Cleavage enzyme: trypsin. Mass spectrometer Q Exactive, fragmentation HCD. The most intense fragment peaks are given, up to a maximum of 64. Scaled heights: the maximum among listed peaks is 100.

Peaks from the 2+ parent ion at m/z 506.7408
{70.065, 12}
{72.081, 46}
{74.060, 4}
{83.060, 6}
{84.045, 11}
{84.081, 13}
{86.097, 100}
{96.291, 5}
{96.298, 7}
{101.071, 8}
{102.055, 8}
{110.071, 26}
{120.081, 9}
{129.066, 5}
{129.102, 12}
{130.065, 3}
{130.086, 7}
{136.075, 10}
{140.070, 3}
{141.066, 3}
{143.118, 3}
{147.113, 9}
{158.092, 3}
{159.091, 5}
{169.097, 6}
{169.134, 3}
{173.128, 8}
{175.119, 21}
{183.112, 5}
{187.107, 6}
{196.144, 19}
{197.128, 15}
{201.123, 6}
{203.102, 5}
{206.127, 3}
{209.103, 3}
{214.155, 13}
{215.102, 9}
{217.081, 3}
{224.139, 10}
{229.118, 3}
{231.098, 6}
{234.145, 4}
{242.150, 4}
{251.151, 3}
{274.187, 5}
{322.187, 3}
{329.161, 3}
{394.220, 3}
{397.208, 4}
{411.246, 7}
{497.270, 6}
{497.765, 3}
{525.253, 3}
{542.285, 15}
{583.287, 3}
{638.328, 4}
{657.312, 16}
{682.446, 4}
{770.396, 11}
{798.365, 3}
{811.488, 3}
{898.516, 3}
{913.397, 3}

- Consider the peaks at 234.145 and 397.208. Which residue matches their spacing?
  For a gap of 163.063, the match is tyrosine (Y), with residue mass 163.063.

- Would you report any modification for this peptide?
  No, none.

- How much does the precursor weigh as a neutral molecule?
  It is 1011.467 Da, since (m/z − 1.00728) × 2 gives that value.

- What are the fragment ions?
    147.113 y1 +K
  234.145 y2 +S
  397.208 y3 +Y
  583.287 y4 +W
  913.397 y8
  215.102 b2 +VD
  129.102 y1-H2O
  130.086 y1-NH3
  187.107 a2
  72.081 immonium V
  84.081 immonium K-NH3
  136.075 immonium Y
  159.091 immonium W

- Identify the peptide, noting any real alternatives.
  VDAGSWYSK
Probability correct: 99%